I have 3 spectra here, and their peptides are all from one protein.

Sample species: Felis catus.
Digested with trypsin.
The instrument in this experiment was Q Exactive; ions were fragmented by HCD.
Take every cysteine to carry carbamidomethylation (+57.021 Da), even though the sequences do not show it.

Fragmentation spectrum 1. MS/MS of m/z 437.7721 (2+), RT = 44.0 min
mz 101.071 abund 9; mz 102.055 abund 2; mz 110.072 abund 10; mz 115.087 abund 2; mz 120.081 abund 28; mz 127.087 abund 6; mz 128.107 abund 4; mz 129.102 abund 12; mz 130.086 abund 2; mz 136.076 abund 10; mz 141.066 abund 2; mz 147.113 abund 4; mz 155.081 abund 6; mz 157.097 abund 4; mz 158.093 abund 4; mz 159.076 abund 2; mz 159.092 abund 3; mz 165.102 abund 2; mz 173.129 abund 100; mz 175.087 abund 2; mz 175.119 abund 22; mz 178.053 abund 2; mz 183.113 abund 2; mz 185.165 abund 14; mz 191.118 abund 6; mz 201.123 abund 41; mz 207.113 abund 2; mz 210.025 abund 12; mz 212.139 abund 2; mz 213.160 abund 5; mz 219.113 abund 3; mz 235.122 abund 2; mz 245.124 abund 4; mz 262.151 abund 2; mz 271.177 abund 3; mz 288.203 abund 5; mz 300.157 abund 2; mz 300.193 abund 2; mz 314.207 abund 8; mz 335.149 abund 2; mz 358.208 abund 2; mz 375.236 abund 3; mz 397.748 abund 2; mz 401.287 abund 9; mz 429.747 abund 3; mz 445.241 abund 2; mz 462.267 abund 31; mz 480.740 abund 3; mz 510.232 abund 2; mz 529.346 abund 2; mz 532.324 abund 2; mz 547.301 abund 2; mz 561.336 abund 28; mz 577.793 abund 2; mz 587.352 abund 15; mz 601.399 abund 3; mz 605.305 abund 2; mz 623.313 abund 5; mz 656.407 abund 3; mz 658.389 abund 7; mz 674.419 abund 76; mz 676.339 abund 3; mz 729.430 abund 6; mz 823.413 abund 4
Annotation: 175.119 -> y1+, 262.151 -> y2+, 375.236 -> y3+, 462.267 -> y4+, 561.336 -> y5+, 674.419 -> y6+, 201.123 -> b2+, 314.207 -> b3+, 158.093 -> y1-NH3+, 245.124 -> y2-NH3+, 358.208 -> y3-NH3+, 445.241 -> y4-NH3+, 656.407 -> y6-H2O+, 183.113 -> b2-H2O+, 173.129 -> a2+, 185.165 -> internal VL-CO, 213.160 -> internal VL, 300.193 -> internal LVS
Peptide candidates:
1. TVLVSLSR (0.99)

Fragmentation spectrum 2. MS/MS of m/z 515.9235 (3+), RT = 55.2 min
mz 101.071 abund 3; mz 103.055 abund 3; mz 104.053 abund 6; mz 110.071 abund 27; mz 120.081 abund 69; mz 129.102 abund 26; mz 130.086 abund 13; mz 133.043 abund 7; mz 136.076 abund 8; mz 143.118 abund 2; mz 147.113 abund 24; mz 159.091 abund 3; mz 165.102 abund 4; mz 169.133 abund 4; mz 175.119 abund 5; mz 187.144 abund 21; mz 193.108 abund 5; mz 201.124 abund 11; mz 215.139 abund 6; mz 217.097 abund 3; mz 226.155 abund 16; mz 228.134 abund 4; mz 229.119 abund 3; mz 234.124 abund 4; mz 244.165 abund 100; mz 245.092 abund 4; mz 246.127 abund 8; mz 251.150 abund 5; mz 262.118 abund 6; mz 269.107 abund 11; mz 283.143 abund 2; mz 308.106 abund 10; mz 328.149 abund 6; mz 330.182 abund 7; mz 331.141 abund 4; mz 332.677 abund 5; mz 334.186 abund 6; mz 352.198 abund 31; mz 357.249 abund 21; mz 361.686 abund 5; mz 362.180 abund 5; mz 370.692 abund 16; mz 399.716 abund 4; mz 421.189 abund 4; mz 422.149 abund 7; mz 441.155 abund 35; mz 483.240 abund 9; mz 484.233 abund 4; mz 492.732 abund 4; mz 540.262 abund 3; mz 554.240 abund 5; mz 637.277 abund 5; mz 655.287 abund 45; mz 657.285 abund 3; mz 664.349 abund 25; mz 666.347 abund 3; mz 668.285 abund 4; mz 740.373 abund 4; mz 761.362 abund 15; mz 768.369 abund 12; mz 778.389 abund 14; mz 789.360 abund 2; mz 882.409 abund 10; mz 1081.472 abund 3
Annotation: 147.113 -> y1+, 244.165 -> y2+, 357.249 -> y3+, 664.349 -> y5+, 332.677 -> y5++, 778.389 -> y6+, 215.139 -> b2+, 352.198 -> b3+, 483.240 -> b4+, 540.262 -> b5+, 655.287 -> b6+, 328.149 -> b6++, 768.369 -> b7+, 882.409 -> b8+, 129.102 -> y1-H2O+, 130.086 -> y1-NH3+, 226.155 -> y2-H2O+, 761.362 -> y6-NH3+, 334.186 -> b3-H2O+, 637.277 -> b6-H2O+, 187.144 -> a2+, 740.373 -> a7+, 201.124 -> internal DL-CO, 228.134 -> internal LN, 229.119 -> internal DL, 234.124 -> internal NF-CO, 251.150 -> internal IH, 262.118 -> internal NF, 269.107 -> internal HM, 308.106 -> internal FC, 421.189 -> internal FCL, 422.149 -> internal NFC, 441.155 -> internal HMGD, 104.053 -> imm. M, 110.071 -> imm. H, 120.081 -> imm. F, 133.043 -> imm. C(cam)
Peptide candidates:
1. TIHMGDLNFCLPK (0.99)

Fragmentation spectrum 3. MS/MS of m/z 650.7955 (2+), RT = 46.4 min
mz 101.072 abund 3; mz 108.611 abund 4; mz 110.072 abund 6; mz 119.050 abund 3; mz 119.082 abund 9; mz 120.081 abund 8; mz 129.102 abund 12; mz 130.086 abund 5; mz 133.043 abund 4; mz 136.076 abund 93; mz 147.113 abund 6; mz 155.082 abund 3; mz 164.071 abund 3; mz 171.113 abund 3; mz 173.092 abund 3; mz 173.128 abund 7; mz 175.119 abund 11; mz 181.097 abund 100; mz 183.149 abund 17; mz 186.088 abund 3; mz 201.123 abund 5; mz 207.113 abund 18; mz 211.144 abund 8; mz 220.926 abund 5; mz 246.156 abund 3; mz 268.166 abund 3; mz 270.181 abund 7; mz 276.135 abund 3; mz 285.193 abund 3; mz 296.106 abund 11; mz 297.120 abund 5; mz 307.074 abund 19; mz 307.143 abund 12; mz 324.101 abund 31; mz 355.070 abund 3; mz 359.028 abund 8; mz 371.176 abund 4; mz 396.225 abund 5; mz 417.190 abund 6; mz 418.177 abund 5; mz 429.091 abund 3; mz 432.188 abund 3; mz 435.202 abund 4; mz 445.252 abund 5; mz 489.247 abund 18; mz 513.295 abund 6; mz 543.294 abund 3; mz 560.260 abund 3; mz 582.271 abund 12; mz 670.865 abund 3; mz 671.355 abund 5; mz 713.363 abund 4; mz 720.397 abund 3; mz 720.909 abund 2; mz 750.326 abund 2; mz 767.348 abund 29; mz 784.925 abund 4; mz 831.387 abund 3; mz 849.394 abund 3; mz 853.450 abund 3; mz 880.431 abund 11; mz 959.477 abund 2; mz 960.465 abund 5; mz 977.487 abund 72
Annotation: 147.113 -> y1+, 307.143 -> y2+, 435.202 -> y3+, 582.271 -> y4+, 767.348 -> y6+, 880.431 -> y7+, 977.487 -> y8+, 489.247 -> y8++, 324.101 -> b2+, 129.102 -> y1-H2O+, 130.086 -> y1-NH3+, 417.190 -> y3-H2O+, 418.177 -> y3-NH3+, 750.326 -> y6-NH3+, 960.465 -> y8-NH3+, 296.106 -> a2+, 171.113 -> internal LG, 183.149 -> internal PL-CO, 186.088 -> internal GQ, 211.144 -> internal PL, 268.166 -> internal PLG, 276.135 -> internal QF, 371.176 -> internal CPL, 396.225 -> internal PLGQ, 543.294 -> internal PLGQF, 671.355 -> internal PLGQFQ, 101.072 -> imm. Q, 120.081 -> imm. F, 133.043 -> imm. C(cam), 136.076 -> imm. Y
Peptide candidates:
1. YCPLGQFQCK (0.99)

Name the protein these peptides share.
EGF-like domain-containing protein (LRP2, A0ABI8A380).